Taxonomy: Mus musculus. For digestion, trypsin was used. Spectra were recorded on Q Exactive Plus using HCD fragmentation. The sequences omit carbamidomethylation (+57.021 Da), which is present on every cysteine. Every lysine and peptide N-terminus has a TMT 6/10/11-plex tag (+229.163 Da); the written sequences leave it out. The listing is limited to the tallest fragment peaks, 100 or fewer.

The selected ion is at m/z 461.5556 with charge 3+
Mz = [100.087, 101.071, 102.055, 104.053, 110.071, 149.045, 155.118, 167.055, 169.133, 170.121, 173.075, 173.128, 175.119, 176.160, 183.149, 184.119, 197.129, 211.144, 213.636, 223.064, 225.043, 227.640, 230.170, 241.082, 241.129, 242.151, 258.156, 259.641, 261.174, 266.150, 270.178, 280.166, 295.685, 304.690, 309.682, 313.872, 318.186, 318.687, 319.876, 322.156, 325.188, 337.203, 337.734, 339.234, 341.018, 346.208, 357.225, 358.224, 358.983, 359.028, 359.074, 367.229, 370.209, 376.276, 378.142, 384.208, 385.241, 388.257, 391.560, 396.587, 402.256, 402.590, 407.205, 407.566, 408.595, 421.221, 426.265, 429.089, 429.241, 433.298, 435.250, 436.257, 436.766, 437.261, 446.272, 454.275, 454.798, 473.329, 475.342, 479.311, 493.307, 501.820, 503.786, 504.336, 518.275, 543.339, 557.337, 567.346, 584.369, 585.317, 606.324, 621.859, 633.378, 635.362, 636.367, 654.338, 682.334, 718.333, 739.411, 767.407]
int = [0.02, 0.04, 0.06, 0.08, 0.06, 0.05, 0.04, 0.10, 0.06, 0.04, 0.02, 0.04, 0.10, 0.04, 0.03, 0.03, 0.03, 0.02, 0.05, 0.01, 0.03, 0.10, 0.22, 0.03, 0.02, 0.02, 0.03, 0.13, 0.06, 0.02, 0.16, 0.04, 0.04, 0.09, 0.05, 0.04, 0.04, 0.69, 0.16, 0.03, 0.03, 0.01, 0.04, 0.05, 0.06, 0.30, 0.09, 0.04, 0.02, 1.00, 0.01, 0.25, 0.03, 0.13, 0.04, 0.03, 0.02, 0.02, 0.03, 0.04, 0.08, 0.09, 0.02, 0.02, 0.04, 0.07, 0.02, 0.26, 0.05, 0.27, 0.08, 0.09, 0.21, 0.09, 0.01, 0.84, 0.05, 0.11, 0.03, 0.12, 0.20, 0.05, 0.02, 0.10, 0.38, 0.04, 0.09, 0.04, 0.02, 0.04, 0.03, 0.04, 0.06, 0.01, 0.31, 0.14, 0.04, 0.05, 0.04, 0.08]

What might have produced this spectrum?
HSIS[Phospho]MPVM[Oxidation]R (confidence 98%)

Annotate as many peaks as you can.
175.119 y1, 322.156 y2, 421.221 y3, 518.275 y4, 259.641 y4^2+, 367.229 b1, 184.119 b1^2+, 567.346 b3, 258.156 y2-CH4SO, 357.225 y3-CH4SO, 454.275 y4-CH4SO, 227.640 y4-CH4SO^2+, 585.317 y5-CH4SO, 718.333 y6-H3PO4, 436.257 b2-H2O, 636.367 b4-H3PO4, 318.687 b4-H3PO4^2+, 767.407 b5-H3PO4, 384.208 b5-H3PO4^2+, 339.234 a1, 426.265 a2, 104.053 imm M, 110.071 imm H, 230.170 cleaved tag

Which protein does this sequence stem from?
Tumor protein D54 (Tpd52l2, Q9CYZ2), residues 165 to 173.

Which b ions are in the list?
b1 and b3.

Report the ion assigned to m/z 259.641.
Ion: y4^2+. m/z: 259.641. Corresponds to the last 4 residues (PVMR), charge 2+.